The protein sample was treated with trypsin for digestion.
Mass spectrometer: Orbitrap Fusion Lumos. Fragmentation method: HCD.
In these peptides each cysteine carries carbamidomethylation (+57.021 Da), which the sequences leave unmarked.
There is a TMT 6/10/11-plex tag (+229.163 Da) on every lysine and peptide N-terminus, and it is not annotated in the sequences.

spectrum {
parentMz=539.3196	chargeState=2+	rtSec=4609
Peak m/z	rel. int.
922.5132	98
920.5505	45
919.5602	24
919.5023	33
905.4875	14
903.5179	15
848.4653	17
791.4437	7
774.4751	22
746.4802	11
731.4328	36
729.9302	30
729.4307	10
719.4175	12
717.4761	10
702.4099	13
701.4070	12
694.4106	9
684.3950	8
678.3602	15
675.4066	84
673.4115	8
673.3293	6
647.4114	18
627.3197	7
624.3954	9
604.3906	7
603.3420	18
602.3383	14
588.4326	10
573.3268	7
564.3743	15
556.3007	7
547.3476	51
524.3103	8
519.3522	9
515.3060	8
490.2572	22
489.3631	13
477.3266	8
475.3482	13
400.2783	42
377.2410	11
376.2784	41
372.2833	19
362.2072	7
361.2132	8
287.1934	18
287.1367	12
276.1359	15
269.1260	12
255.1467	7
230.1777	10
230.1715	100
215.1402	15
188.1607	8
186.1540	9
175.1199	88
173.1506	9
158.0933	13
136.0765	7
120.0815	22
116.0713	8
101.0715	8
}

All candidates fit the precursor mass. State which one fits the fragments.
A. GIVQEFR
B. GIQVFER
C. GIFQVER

Choose C, GIFQVER. b and y ions matched: 6 for A, 7 for B and 9 for C.

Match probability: 0.99
Ions assigned:
101.0715	imm(Q)
120.0815	imm(F)
158.0933	y1-NH3
175.1199	y1
230.1715	intact tag
287.1367	y2-NH3
287.1934	b1
372.2833	a2
400.2783	b2
519.3522	a3
547.3476	b3
647.4114	a4
675.4066	b4
678.3602	y5
746.4802	a5
774.4751	b5
791.4437	y6
903.5179	b6